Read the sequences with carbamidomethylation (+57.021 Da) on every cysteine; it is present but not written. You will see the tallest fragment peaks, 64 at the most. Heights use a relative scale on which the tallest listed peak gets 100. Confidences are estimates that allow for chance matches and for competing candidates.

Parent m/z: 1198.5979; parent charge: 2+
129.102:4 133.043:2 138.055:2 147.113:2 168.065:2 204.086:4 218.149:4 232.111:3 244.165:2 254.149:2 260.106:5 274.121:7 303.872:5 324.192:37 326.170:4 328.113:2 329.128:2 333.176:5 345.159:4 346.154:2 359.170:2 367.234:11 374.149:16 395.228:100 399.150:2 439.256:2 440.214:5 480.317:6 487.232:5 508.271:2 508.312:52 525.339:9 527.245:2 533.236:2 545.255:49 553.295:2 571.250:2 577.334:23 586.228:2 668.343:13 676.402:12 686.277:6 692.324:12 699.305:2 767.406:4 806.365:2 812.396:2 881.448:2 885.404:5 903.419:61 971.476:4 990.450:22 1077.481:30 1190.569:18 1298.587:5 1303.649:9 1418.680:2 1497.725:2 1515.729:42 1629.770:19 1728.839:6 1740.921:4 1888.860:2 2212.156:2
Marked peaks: 147.113 y1, 218.149 y2, 333.176 y3, 545.255 y5, 692.324 y6, 806.365 y7, 903.419 y8, 990.450 y9, 1077.481 y10, 1190.569 y11, 1303.649 y12, 1418.680 y13, 1515.729 y14, 1629.770 y15, 1728.839 y16, 1888.860 y17, 324.192 b3, 395.228 b4, 508.312 b5, 668.343 b6, 767.406 b7, 881.448 b8, 129.102 y1-H2O, 527.245 y5-H2O, 885.404 y8-H2O, 1497.725 y14-H2O, 367.234 a4, 480.317 a5, 232.111 internal CV-CO, 260.106 internal CV, 274.121 internal LC, 326.170 internal PDL, 328.113 internal PDD, 345.159 internal ALC, 359.170 internal PNF, 374.149 internal CVN, 399.150 internal PDDA, 439.256 internal PDLL, 440.214 internal NPDL, 487.232 internal LCVN, 571.250 internal PNFPD, 686.277 internal PNFPDD, 133.043 immonium C(cam)
Assignment: (pyro)-QVLALCVNPDLLSSPNFPDDAK
Estimated confidence: 99%
Mods: cyclisation to pyroglutamate on the N-terminus
Elemental formula: C106H166N26O35S
Calculated mass: 2395.1730 Da
Backbone bonds with an ion: 18 of 21
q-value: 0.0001
Protein match: Alanine aminotransferase 1 (GPT, P24298)
Residues: 84-105
Measured neutral mass: 2395.181 Da
Residues whose order the peaks leave open: Q1-L3, P18-D19

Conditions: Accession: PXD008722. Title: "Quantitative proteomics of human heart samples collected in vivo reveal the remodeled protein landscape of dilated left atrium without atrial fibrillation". The sample under study is from Homo sapiens. The digest was prepared with trypsin. Note that the data were acquired on Q Exactive with HCD fragmentation.